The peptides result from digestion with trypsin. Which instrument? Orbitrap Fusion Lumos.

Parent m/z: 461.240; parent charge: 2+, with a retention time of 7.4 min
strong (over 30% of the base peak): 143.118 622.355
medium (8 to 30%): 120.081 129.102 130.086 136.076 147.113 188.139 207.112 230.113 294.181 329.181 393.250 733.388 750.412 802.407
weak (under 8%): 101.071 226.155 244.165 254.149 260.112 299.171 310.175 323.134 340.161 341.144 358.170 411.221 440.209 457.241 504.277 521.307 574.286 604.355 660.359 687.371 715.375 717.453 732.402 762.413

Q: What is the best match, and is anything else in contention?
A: AYIYTYK 0.99

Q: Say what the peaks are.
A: 129.102 -> y1-H2O; 130.086 -> y1-NH3; 136.076 -> Imm-Y; 147.113 -> y1; 207.112 -> a2; 310.175 -> y2; 411.221 -> y3; 574.286 -> y4; 687.371 -> y5